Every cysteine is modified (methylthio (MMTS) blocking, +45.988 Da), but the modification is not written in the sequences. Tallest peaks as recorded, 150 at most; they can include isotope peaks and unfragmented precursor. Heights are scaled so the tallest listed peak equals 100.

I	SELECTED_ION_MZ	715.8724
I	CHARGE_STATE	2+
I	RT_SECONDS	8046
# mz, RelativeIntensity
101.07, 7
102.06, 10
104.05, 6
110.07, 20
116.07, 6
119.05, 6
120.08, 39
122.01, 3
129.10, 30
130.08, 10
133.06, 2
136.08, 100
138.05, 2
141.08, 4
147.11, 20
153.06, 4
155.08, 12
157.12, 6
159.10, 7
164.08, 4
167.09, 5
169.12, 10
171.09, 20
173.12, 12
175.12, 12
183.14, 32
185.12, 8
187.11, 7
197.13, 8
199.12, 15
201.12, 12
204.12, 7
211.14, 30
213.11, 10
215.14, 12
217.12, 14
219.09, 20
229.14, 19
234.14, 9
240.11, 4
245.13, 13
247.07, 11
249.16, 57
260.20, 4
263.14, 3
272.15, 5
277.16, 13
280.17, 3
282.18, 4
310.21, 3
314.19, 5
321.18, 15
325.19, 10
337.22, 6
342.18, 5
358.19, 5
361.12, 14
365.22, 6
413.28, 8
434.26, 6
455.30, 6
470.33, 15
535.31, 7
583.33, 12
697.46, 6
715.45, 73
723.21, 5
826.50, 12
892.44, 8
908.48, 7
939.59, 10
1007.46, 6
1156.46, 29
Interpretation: DMNMLEINPLIK [90%]
PTMs: none; Molecular formula: C62H107N15O19S2; Error: -0.5 ppm; Share of listed intensity explained: 9%; Bond coverage: 7 of 11; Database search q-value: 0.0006; Source protein: Succinate--CoA ligase [ADP-forming] subunit beta (sucC, A8FKV6); Position in protein: 192-203; Precursor neutral mass: 1429.730 Da; Stretches of unproven order: D1-M2, I7-N8, P9-L10, I11-K12
What each peak is: 470.33 is y4, 361.12 is b3, 826.50 is y7, 247.07 is b2, 939.59 is y8, 102.06 is E immonium, 104.05 is M immonium, 697.46 is y6, 260.20 is y2

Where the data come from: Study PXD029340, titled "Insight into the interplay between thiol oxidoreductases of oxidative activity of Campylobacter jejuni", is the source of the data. This sample is of Campylobacter jejuni subsp. jejuni 81116 origin. The sample: strain: 81116; genome: CP000814; material: cells; extract: periplasmic proteins (osmotic shock, TCA precipitation); medium: BHI with 5% fetal bovine serum; time: 16-18 h; setting: microaerobic, 37 °C. The peptides result from digestion with trypsin. Instrument = Q Exactive.